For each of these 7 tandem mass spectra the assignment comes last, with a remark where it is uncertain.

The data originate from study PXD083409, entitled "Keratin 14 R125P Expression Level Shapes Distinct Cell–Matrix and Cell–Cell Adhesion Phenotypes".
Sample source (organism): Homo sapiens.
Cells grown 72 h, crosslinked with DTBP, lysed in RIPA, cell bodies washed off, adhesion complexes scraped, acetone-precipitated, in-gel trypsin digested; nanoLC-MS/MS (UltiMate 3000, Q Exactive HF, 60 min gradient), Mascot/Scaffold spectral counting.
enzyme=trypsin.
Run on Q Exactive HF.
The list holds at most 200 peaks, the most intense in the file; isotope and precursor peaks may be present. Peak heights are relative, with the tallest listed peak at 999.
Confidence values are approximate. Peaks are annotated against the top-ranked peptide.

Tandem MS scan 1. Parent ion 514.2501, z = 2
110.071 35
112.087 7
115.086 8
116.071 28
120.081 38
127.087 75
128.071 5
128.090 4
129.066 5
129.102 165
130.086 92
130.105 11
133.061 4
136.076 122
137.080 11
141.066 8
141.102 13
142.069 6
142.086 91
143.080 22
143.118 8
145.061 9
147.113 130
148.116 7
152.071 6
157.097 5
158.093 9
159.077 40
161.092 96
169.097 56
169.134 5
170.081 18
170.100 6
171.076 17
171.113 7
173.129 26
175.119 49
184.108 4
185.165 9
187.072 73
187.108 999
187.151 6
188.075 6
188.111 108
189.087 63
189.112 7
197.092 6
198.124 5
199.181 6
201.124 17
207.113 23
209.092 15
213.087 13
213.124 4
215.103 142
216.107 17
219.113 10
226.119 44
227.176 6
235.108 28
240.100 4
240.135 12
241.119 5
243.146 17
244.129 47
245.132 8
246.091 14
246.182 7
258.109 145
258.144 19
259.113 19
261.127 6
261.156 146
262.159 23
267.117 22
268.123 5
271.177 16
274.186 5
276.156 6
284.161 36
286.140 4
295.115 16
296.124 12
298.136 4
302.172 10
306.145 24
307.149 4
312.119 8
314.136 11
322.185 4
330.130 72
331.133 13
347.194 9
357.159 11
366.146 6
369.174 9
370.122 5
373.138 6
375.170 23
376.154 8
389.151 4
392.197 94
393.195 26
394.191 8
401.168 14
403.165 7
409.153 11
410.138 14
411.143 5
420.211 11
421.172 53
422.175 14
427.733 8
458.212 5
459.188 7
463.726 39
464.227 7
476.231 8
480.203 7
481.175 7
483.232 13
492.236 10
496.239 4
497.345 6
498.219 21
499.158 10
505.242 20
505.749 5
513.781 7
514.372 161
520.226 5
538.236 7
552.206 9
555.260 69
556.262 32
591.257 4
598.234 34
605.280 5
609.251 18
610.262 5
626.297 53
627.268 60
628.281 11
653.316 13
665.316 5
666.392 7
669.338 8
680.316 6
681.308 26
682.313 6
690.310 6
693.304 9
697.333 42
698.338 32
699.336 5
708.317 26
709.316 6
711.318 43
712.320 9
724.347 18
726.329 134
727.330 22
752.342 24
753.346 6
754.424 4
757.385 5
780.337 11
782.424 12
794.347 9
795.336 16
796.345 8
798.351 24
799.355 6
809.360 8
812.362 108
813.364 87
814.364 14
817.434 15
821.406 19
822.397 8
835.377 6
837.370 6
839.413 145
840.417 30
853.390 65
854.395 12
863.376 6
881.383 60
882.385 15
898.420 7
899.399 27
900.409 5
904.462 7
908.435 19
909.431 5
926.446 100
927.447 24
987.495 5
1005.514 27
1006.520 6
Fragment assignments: y1 +K = 147.113, y2 +E = 276.156, y3 +A = 347.194, y4 +E(na) = 498.219, y5++ +E = 314.136, y6 +V = 726.329, y7 +L = 839.413, y7++ = 420.211, y8 +S = 926.446, y8++ = 463.726, b2 +TS = 189.087, b3 +L = 302.172, b6 +VEE(na) = 681.308, b7 +A = 752.342, b8 +E = 881.383, y1-H2O = 129.102, y1-NH3 = 130.086, y2-H2O = 258.144, y4-H2O = 480.203, y5-H2O = 609.251, y6-H2O = 708.317, y7-H2O = 821.406, y8-H2O = 908.435, b2-H2O = 171.076, b3-H2O = 284.161, b8-H2O = 863.376, a2 = 161.092, a6 = 653.316, a7 = 724.347, a8 = 853.390, p-H2O++ = 505.242, y1-H2O isotope = 130.105, y1 isotope = 148.116, y8++ isotope = 464.227, b6 isotope = 682.313, y6-H2O isotope = 709.316, y6 isotope = 727.330, b7 isotope = 753.346, y7 isotope = 840.417, a8 isotope = 854.395, b8 isotope = 882.385, y8-H2O isotope = 909.431, y8 isotope = 927.447
ID: TSLVEEAEK and a sodium ion in place of a proton (+21.982 Da), position not fixed by the fragments
How sure: probable

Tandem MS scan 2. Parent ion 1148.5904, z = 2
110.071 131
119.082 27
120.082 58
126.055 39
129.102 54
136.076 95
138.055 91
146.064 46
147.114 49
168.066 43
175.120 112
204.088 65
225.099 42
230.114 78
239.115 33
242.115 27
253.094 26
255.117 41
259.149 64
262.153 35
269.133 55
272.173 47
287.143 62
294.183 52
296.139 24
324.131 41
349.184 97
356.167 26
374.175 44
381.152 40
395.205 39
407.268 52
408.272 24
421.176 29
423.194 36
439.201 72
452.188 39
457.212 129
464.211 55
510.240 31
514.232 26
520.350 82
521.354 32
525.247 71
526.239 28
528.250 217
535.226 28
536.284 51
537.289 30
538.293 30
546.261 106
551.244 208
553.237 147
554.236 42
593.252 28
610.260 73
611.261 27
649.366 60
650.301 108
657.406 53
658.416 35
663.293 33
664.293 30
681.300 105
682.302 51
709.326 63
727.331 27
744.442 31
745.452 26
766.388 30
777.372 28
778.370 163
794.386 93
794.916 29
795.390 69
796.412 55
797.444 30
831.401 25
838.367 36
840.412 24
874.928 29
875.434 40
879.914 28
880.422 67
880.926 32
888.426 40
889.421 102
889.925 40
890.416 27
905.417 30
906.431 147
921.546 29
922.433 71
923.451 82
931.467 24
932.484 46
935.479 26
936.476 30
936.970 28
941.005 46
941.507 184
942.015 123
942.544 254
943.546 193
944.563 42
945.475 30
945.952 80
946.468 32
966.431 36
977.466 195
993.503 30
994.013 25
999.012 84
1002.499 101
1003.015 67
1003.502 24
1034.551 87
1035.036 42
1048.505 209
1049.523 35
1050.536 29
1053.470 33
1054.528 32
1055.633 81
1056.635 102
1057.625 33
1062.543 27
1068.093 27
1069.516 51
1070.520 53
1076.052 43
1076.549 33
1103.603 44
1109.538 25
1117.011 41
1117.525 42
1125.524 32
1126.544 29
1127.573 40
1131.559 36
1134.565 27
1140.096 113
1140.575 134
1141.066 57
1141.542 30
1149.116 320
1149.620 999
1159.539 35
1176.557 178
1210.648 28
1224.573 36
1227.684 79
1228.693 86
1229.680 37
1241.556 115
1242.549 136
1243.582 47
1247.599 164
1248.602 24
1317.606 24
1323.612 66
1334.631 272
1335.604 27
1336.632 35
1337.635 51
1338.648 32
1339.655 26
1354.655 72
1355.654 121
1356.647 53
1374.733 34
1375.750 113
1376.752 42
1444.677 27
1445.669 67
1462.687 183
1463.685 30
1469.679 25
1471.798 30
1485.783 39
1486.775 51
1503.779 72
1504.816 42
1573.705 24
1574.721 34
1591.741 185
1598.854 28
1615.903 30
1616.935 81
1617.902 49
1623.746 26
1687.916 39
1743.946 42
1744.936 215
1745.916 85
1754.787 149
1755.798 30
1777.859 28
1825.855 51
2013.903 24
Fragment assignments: y1 +K = 147.114, y2 +F = 294.183, y3 +L = 407.268, y4 +L = 520.350, y5 +H = 657.406, y6 +S = 744.442, y8 +PT = 942.544, y9 +I = 1055.633, y11 +GD = 1227.684, y12 +F = 1374.733, y14 +LQ = 1615.903, y16 +GA = 1743.946, y17++ +H = 941.005, b2 +TQ = 230.114, b5 +AN(deam)H = 553.237, b6 +G = 610.260, b7 +A = 681.300, b8 +L = 794.386, b9 +Q = 922.433, b10 +F = 1069.516, b11 +G = 1126.544, b12 +D = 1241.556, b13 +I = 1354.655, b18++ = 945.475, y1-H2O = 129.102, y11-NH3 = 1210.648, y13-NH3 = 1485.783, y14-NH3 = 1598.854, y17-NH3++ = 932.484, b5-H2O = 535.226, b7-H2O = 663.293, b9-NH3 = 905.417, b13-H2O = 1336.632, b13-NH3 = 1337.635, b17-H2O++ = 879.914, b17-NH3++ = 880.422, b18-H2O++ = 936.476, b19-NH3++ = 993.503, a5 = 525.247, a8 = 766.388, p-NH3++ = 1140.096, internal AN(deam)H = 324.131, internal AN(deam)HG = 381.152, internal QAN(deam)H = 452.188, internal PTSHL = 536.284, internal PTSHLL = 649.366, imm. H = 110.071, imm. F = 120.082, y3 isotope = 408.272, y4 isotope = 521.354, internal PTSHL isotope = 537.289, b5 isotope = 554.236, b6 isotope = 611.261, b7 isotope = 682.302, b8 isotope = 795.390, b17-NH3++ isotope = 880.926, b18-H2O++ isotope = 936.970, y8 isotope = 943.546, b19-NH3++ isotope = 994.013, y9 isotope = 1056.635, b10 isotope = 1070.520, y11 isotope = 1228.693, b12 isotope = 1242.549, b13-NH3 isotope = 1338.648, b13-NH3 2nd isotope = 1339.655, y13-NH3 isotope = 1486.775
ID: TQAN(deam)HGALQFGDIPTSHLLFK
How sure: probable

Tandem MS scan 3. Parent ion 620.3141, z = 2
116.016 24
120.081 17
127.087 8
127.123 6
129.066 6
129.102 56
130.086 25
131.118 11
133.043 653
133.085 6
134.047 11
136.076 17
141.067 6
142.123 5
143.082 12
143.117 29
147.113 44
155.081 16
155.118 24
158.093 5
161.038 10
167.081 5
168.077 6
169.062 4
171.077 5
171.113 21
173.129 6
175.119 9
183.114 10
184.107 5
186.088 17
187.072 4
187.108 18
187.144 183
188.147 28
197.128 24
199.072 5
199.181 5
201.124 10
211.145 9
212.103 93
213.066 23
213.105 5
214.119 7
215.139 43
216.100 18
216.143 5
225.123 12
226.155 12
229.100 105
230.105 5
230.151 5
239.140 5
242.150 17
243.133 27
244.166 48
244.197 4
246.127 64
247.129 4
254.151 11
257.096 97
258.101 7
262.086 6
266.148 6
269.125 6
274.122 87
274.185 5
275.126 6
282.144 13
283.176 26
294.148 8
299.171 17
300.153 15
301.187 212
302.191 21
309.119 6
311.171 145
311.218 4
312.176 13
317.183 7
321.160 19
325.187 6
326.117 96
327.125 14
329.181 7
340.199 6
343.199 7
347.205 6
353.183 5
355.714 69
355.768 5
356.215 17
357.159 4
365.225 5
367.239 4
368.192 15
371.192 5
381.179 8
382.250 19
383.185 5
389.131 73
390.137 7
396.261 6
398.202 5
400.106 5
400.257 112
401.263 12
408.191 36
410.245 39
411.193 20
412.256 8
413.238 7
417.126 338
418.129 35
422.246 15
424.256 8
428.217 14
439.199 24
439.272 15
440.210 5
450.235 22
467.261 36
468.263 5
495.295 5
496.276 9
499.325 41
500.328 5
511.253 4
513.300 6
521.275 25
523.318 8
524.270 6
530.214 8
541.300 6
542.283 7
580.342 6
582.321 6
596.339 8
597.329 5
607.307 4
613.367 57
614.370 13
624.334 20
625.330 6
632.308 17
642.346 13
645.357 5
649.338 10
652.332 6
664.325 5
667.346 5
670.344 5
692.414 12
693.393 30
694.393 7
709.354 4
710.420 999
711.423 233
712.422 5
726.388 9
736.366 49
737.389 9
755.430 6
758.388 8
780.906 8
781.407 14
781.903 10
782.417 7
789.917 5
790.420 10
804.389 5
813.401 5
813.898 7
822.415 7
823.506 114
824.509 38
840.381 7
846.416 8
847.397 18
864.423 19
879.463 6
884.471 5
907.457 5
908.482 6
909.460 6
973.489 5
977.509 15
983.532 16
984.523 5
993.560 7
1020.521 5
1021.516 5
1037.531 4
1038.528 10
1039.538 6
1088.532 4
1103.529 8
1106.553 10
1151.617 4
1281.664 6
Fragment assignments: y1 +K = 147.113, y2 +P = 244.166, y3 +G = 301.187, y4 +V = 400.257, y5 +V = 499.325, y6 +N = 613.367, y7 +P = 710.420, y7++ = 355.714, y8 +L = 823.506, y8++ = 412.256, y9 +C(cam) = 983.532, b2 +C(pyrocam)L = 257.096, b3 +C(cam) = 417.126, b4 +L = 530.214, b7 +PNV = 840.381, y1-H2O = 129.102, y1-NH3 = 130.086, y2-H2O = 226.155, y3-H2O = 283.176, y6-NH3 = 596.339, y7-NH3 = 693.393, y7-NH3++ = 347.205, a1 = 116.016, a2 = 229.100, a3 = 389.131, internal GP-CO = 127.087, internal GP = 155.081, internal PN-CO = 184.107, internal LP = 211.145, internal PN = 212.103, internal NV = 214.119, internal LC(cam)-CO = 246.127, internal VGP = 254.151, internal LC(cam) = 274.122, internal PNV = 311.171, internal LPN = 325.187, internal LPNV = 424.256, internal PNVVG = 467.261, imm. C(cam) = 133.043, imm. C(cam) isotope = 134.047, internal PN isotope = 213.105, a2 isotope = 230.105, internal LC(cam)-CO isotope = 247.129, b2 isotope = 258.101, internal LC(cam) isotope = 275.126, y3 isotope = 302.191, internal PNV isotope = 312.176, y7++ isotope = 356.215, a3 isotope = 390.137, y4 isotope = 401.263, b3 isotope = 418.129, internal PNVVG isotope = 468.263, y5 isotope = 500.328, y6 isotope = 614.370, y7-NH3 isotope = 694.393, y7 isotope = 711.423, y7 2nd isotope = 712.422, y8 isotope = 824.509
ID: C(pyrocam)LC(cam)LPNVVGPK
How sure: favoured

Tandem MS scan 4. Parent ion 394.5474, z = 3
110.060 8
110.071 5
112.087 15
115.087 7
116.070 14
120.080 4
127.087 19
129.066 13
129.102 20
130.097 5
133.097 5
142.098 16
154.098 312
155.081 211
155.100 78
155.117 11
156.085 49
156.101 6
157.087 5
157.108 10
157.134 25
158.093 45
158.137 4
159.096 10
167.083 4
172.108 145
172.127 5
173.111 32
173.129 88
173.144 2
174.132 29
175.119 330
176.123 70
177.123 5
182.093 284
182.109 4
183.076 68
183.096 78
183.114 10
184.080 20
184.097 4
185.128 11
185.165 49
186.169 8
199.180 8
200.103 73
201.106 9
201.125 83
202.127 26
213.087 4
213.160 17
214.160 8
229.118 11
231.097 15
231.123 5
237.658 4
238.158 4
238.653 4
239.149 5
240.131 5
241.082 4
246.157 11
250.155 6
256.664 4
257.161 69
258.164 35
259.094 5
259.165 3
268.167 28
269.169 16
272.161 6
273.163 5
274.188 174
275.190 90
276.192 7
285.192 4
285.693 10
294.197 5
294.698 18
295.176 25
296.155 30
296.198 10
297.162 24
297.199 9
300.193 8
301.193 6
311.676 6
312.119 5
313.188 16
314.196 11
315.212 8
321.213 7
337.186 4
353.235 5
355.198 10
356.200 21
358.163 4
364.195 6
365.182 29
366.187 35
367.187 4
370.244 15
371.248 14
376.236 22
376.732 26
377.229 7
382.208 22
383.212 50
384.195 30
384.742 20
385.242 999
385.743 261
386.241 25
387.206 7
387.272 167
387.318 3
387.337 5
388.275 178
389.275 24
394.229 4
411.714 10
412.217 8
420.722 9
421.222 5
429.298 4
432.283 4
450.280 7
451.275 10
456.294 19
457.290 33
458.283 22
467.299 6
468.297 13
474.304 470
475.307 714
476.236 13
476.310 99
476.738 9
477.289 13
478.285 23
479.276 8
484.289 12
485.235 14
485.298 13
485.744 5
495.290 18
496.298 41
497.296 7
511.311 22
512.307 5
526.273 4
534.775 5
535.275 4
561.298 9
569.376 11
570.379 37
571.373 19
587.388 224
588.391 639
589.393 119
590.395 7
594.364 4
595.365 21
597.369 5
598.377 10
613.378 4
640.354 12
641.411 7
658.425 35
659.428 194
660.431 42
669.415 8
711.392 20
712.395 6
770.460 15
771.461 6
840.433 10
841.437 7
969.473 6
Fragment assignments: y1 +R = 175.119, y2 +A = 246.157, y3 +H = 383.212, y4 +K = 511.311, y5 +E = 640.354, y6 +A = 711.392, y6++ = 356.200, y7 +E = 840.433, y7++ = 420.722, y8 +E = 969.473, y9++ +V = 534.775, b2 +LV = 213.160, y1-H2O = 157.108, y1-NH3 = 158.093, y3-NH3 = 366.187, y5-H2O++ = 311.676, y7-H2O++ = 411.714, y8-H2O++ = 476.236, a2 = 185.165, imm. H = 110.071, imm. R-NH3 = 112.087, y1-NH3 isotope = 159.096, y1 isotope = 176.123, a2 isotope = 186.169, y3-NH3 isotope = 367.187, y7-H2O++ isotope = 412.217, y7++ isotope = 421.222, y8-H2O++ isotope = 476.738, y9++ isotope = 535.275, y6 isotope = 712.395, y7 isotope = 841.437
ID: LVEEAEKHAR
How sure: probable

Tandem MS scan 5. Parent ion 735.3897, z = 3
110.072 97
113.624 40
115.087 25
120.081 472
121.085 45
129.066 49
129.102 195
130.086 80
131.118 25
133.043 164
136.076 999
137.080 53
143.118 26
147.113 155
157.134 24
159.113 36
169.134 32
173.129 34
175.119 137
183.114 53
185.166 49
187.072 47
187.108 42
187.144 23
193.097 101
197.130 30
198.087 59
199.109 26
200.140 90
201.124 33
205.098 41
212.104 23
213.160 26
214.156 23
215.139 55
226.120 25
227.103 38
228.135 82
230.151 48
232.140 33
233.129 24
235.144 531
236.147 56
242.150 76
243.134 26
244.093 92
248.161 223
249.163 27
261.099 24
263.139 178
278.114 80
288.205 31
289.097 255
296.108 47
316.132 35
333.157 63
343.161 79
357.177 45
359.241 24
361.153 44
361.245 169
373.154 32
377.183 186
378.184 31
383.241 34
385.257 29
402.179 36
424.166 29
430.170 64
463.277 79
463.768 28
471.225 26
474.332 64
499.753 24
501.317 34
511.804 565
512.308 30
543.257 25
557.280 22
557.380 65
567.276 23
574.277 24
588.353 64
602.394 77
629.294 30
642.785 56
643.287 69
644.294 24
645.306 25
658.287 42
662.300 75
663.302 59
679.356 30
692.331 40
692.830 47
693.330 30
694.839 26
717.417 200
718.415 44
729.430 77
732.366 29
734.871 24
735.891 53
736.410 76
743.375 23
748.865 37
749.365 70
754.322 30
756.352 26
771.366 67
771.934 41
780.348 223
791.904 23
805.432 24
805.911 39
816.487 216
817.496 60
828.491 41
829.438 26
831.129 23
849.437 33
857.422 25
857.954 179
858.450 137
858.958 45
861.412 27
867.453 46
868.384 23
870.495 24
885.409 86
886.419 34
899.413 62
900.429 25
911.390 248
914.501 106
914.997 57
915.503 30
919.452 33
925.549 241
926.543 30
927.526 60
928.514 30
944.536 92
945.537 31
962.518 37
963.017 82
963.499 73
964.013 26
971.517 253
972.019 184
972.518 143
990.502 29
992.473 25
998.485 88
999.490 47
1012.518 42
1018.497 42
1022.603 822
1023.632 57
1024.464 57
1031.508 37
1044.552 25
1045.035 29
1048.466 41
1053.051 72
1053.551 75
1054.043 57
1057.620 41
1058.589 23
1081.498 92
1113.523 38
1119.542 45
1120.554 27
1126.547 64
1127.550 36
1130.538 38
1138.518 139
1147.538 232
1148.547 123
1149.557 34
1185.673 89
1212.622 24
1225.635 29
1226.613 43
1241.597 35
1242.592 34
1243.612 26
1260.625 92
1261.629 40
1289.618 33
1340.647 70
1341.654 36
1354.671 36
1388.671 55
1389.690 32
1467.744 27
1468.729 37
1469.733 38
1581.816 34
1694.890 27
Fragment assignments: y1 +K = 147.113, y2 +T = 248.161, y3 +L = 361.245, y4 +I = 474.332, y5 +Q = 602.394, y6 +D = 717.417, y7 +V = 816.487, y8 +Q = 944.536, y9 +L = 1057.620, y13++ = 771.934, y14++ +D = 829.438, y15++ +G = 857.954, y16++ +L = 914.501, y17++ +N = 971.517, y18++ +Y = 1053.051, b2 +VY = 263.139, b3 +N = 377.183, b9 = 1018.497, b10 +E = 1147.538, b10++ = 574.277, b11 +L = 1260.625, b12 +Q = 1388.671, b12++ = 694.839, y1-H2O = 129.102, y1-NH3 = 130.086, y2-H2O = 230.151, y8-NH3 = 927.526, y8-H2O++ = 463.768, y15-NH3++ = 849.437, y17-H2O++ = 962.518, b13-H2O = 1469.733, a2 = 235.144, a9 = 990.502, a10 = 1119.542, internal QVD = 343.161, internal DQI = 357.177, imm. Y = 136.076, imm. Y isotope = 137.080, a2 isotope = 236.147, y2 isotope = 249.163, b3 isotope = 378.184, y6 isotope = 718.415, y7 isotope = 817.496, y15++ isotope = 858.450, y15++ 2nd isotope = 858.958, y16++ isotope = 914.997, y16++ 2nd isotope = 915.503, y8 isotope = 945.537, y17-H2O++ isotope = 963.017, y17++ isotope = 972.019, y17++ 2nd isotope = 972.518, y18++ isotope = 1053.551, y18++ 2nd isotope = 1054.043, a10 isotope = 1120.554, b10 isotope = 1148.547, b10 2nd isotope = 1149.557, b11 isotope = 1261.629
ID: VYNLGDREAELQVDQILTK
How sure: secure

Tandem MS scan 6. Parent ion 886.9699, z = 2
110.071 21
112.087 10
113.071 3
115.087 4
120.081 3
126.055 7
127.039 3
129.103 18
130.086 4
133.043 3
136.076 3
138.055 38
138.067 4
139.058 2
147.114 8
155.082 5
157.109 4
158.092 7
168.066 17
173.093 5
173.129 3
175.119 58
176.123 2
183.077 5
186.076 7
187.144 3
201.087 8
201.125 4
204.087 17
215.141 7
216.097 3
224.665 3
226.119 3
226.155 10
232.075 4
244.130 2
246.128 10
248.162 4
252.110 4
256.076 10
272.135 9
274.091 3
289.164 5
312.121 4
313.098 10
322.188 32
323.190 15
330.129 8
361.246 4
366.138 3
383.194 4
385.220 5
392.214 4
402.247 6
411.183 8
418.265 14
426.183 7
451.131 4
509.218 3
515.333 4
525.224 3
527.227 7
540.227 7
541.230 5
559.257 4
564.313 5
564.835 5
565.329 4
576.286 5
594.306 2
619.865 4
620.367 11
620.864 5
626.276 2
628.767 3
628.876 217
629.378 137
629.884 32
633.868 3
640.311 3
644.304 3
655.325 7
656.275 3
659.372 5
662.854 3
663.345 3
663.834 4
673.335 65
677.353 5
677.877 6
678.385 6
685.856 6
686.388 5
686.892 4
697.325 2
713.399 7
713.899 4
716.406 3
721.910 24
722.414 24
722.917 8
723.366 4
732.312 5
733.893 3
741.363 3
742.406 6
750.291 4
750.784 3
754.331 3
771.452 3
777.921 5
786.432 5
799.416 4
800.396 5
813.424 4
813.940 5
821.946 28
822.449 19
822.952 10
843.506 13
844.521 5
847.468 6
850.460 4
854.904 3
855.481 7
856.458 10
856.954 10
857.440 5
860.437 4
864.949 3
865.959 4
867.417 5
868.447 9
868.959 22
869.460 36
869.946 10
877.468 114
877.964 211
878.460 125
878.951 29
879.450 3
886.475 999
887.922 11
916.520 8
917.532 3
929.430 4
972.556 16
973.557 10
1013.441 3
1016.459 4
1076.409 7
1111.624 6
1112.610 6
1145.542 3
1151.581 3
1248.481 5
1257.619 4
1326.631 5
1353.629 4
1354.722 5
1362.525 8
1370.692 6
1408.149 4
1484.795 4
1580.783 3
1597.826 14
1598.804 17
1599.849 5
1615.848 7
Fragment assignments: y1 +R = 175.119, y2 +N = 289.164, y3 +L = 402.247, y4 +L = 515.333, y7 +SQL = 843.506, y8 +E = 972.556, y9++ +R = 564.835, y10++ +K = 628.876, y11++ +D = 686.388, y12++ +A = 721.910, y13++ +E = 786.432, y14++ +A = 821.946, b2 +EA = 201.087, b3 +E = 330.129, b6 +ADK = 644.304, b7 +R = 800.396, b8 +E = 929.430, b9 +S = 1016.459, b11 +QL = 1257.619, b12 +L = 1370.692, b12++ = 685.856, b13++ +L = 742.406, b14 +N = 1597.826, b14++ = 799.416, y1-H2O = 157.109, y1-NH3 = 158.092, y2-NH3 = 272.135, y3-NH3 = 385.220, y9-NH3 = 1111.624, y10-H2O++ = 619.865, y10-NH3++ = 620.367, y11-NH3 = 1354.722, y11-NH3++ = 677.877, y12-NH3++ = 713.399, y13-NH3++ = 777.921, y14-NH3++ = 813.424, b2-H2O = 183.077, b3-H2O = 312.121, b6-H2O = 626.276, b13-NH3++ = 733.893, b14-NH3 = 1580.783, a2 = 173.093, p-H2O++ = 877.468, p-NH3++ = 877.964, p++ = 886.475, internal SQ = 216.097, internal DK = 244.130, imm. R-NH3 = 112.087, y1 isotope = 176.123, y10-NH3++ isotope = 620.864, y10++ isotope = 629.378, y10++ 2nd isotope = 629.884, y11-NH3++ isotope = 678.385, y11++ isotope = 686.892, y12-NH3++ isotope = 713.899, y12++ isotope = 722.414, y12++ 2nd isotope = 722.917, y14++ isotope = 822.449, y14++ 2nd isotope = 822.952, p-NH3++ isotope = 878.460, y8 isotope = 973.557
ID: EAEADKRESQLLLNR as its M+1 isotope
How sure: secure

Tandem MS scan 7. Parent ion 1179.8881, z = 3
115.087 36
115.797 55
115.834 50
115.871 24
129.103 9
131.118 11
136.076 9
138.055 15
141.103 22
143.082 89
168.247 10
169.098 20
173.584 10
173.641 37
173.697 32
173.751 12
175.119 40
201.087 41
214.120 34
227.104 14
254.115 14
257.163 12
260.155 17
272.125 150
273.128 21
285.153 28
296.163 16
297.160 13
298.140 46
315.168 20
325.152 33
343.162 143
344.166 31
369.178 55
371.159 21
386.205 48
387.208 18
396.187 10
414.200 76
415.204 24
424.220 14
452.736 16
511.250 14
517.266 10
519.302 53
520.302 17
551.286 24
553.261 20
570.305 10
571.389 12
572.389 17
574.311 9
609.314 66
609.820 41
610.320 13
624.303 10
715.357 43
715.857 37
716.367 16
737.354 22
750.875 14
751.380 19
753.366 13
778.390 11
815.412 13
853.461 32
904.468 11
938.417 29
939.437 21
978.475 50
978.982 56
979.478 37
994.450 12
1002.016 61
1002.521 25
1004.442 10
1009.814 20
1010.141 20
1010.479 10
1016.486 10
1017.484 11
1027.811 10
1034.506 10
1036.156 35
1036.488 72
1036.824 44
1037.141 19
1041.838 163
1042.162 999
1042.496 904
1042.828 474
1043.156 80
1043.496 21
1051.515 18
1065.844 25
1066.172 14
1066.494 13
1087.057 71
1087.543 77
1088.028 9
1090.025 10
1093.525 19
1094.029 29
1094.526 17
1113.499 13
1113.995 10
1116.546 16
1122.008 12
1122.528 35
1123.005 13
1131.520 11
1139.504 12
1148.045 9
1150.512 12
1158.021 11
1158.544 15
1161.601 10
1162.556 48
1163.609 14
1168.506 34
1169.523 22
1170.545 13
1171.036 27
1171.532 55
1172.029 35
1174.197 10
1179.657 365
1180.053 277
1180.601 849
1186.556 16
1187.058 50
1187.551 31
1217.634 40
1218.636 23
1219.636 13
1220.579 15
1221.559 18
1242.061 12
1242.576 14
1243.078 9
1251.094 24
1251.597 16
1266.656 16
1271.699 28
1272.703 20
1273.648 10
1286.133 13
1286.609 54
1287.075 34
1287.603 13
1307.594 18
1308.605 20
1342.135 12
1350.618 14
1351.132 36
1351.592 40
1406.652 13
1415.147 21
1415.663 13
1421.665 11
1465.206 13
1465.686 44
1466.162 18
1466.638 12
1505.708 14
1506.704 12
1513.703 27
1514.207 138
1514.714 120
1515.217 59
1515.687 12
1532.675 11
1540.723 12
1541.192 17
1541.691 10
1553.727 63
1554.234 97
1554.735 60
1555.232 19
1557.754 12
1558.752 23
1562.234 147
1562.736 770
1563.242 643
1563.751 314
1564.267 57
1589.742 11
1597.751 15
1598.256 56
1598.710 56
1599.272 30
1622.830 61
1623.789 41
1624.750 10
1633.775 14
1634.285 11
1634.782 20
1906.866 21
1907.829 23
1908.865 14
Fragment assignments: y1 +R = 175.119, y4 +TSR = 519.302, y4++ = 260.155, y8 = 904.468, y8++ = 452.736, y9++ +E = 517.266, y11 +AL = 1217.634, y11++ = 609.314, y13++ +PD = 715.357, y14++ +A = 750.875, y18++ = 978.475, y20++ +TE = 1093.525, y22++ +GE = 1186.556, y23++ +Q(deam) = 1251.094, y24++ +A = 1286.609, y25++ +E = 1351.132, y26++ +Q = 1415.147, y27++ +T = 1465.686, y28++ +P = 1514.207, y29++ +P = 1562.736, y30++ +A = 1598.256, y31++ +A = 1633.775, b2 +AA = 143.082, b3 +E = 272.125, b4 +A = 343.162, b5 +A = 414.200, b6 +P = 511.250, y9-NH3 = 1016.486, y19-NH3++ = 1034.506, y23-H2O++ = 1242.061, y25-H2O++ = 1342.135, y26-NH3++ = 1406.652, y28-NH3++ = 1505.708, y29-H2O++ = 1553.727, y30-NH3++ = 1589.742, y31-H2O++ = 1624.750, b3-H2O = 254.115, b4-H2O = 325.152, b5-H2O = 396.187, a2 = 115.087, a4 = 315.168, a5 = 386.205, p-NH3+++ = 1174.197, internal PPT = 296.163, internal QAP = 297.160, internal EAAP = 369.178, internal PPTQ = 424.220, internal PPTQE = 553.261, internal PPTQEA = 624.303, b3 isotope = 273.128, b4 isotope = 344.166, a5 isotope = 387.208, b5 isotope = 415.204, y4 isotope = 520.302, y11++ isotope = 609.820, y11++ 2nd isotope = 610.320, y13++ isotope = 715.857, y14++ isotope = 751.380, y18++ isotope = 978.982, y18++ 2nd isotope = 979.478, y9-NH3 isotope = 1017.484, y20++ isotope = 1094.029, y20++ 2nd isotope = 1094.526, y11 isotope = 1218.636, y11 2nd isotope = 1219.636, y23++ isotope = 1251.597, y28++ isotope = 1514.714, y28++ 2nd isotope = 1515.217, y29-H2O++ isotope = 1554.234, y29-H2O++ 2nd isotope = 1554.735, y29-H2O++ 3rd isotope = 1555.232, y29++ isotope = 1563.242, y29++ 2nd isotope = 1563.751, y31++ isotope = 1634.285, y31++ 2nd isotope = 1634.782
ID: AAEAAPPTQEAQ(deam)GETEPTEQAPDALEQAADTSRR
How sure: favoured
Could also be: AAEAAPPTQEAQGETEPTEQ(deam)APDALEQAADTSRR - outside chance
Same sequence; the site is what is uncertain.